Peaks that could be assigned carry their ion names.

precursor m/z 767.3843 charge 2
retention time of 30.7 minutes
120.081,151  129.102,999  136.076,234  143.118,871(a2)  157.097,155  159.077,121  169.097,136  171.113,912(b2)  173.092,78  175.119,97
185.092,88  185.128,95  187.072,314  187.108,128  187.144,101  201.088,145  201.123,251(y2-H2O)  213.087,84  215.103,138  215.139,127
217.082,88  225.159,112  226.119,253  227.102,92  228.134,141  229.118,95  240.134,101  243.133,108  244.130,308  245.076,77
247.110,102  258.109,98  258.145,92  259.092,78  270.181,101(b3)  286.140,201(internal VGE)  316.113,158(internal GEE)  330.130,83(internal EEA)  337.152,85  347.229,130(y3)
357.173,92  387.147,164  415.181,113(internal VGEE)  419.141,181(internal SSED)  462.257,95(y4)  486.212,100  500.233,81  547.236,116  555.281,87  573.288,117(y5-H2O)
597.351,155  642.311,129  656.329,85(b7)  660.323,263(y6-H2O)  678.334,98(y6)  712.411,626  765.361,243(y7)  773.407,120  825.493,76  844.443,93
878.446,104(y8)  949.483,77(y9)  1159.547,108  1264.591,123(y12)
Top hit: AVVGEEALSSEDKLS
How sure: secure, 99%
Explained intensity: 38% | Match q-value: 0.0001 | Precursor neutral mass: 1532.754 Da

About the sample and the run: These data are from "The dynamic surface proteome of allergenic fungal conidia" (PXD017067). Conditions of this sample: organism: Alternaria alternata; material: resting conidia. The digestion used trypsin. Mass spectrometer used: Q Exactive.